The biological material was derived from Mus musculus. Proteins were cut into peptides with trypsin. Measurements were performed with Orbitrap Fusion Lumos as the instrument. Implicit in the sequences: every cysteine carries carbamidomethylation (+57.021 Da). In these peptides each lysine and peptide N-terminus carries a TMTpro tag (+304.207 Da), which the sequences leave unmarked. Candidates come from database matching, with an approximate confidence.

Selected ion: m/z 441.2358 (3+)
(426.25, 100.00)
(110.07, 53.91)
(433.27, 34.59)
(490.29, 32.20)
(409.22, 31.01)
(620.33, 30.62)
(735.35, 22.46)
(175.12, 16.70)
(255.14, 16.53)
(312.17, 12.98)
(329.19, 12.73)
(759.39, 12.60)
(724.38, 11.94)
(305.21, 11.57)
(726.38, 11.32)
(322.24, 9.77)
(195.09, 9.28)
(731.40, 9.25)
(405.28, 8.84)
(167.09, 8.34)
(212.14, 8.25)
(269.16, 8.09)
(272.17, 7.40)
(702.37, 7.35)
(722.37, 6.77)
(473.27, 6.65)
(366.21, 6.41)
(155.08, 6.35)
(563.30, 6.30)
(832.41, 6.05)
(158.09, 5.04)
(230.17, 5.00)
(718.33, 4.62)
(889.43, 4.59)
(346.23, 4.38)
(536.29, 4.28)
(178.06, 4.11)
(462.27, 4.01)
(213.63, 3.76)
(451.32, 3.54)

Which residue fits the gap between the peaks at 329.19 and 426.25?
The spacing of 97.06 matches proline (P), whose residue mass is 97.05.

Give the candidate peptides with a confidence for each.
QGPN(deam)GHPGPR, probability 0.99

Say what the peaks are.
110.07 [immonium H] | 155.08 [internal-GP] | 158.09 [y1-NH3] | 167.09 [internal-GH-CO] | 175.12 [y1] | 195.09 [internal-GH] | 213.63 [y4^2+] | 255.14 [y2-NH3] | 272.17 [y2] | 305.21 [cleaved tag] | 312.17 [y3-NH3] | 329.19 [y3] | 405.28 [a1] | 409.22 [y4-NH3] | 426.25 [y4] | 433.27 [b1] | 473.27 [b2-NH3] | 490.29 [b2] | 563.30 [y5] | 620.33 [y6] | 702.37 [b4] | 718.33 [y7-NH3] | 731.40 [a5] | 735.35 [y7] | 759.39 [b5] | 832.41 [y8] | 889.43 [y9]